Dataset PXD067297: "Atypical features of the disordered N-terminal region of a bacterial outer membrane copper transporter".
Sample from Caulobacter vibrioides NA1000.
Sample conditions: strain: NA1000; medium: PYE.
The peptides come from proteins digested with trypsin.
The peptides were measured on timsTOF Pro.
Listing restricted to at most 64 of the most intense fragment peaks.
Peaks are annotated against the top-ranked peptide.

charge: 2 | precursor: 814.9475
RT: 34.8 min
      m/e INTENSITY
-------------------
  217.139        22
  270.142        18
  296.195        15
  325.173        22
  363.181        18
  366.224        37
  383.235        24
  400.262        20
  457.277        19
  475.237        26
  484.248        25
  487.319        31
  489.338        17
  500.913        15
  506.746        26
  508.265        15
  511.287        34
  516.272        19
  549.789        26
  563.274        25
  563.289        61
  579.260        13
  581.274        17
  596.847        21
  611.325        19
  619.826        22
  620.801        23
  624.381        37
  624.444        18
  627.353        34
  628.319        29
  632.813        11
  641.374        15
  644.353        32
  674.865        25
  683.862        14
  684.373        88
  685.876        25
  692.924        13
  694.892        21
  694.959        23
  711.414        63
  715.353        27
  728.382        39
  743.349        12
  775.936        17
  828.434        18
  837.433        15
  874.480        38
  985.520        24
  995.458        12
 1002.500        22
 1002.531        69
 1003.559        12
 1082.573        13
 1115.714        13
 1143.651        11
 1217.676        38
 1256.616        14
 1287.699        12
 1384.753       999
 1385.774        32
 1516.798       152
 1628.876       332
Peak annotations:
y4	487.319
y5	624.381
y6	711.414
y7	874.480
y8	1002.531
y11	1287.699
y11 2+	644.353
y12	1384.753
b6	627.353
b11	1256.616
y12-NH3 2+	684.373
b10-NH3 2+	563.274
a2	217.139
precursor	1628.876
internal PAT	270.142
internal PATLQ	511.287
Potential peptides:
* LMPATLQYSHNILK, 99%
PTMs: none | Precursor mass error: +3.0 ppm | Order not fixed by the main ion series: L1-M2, A4-L6, I12-K14